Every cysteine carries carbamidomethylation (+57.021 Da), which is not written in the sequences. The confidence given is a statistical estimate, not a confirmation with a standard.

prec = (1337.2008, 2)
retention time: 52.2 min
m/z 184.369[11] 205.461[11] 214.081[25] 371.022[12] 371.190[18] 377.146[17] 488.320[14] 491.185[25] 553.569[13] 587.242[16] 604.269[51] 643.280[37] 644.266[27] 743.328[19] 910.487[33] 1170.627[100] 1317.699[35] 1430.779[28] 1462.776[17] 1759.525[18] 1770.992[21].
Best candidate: [+42.0106]-GNYNLGVLEQIIFPEIDIDKVNK
How sure: doubtful
Not ruled out: -
Precursor neutral mass: 2672.387 Da
Peak assignments: b2 = 214.08; int LEQ = 371.19; b3 = 377.15; y4 = 488.32; b4 = 491.19; b5-NH3 = 587.24; b5 = 604.27; b6-H2O = 643.28; b6-NH3 = 644.27; b7-NH3 = 743.33; y10 = 1170.63; y11 = 1317.70; y12 = 1430.78

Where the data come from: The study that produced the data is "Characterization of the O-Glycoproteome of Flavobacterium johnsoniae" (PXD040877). The sample was obtained from Flavobacterium johnsoniae UW101. The sample: strain: UW101; material: soluble fraction; extract: SDS-PAGE gel bands, trypsin digest. Digestion protease: trypsin. Analysis was carried out on Orbitrap Fusion Lumos.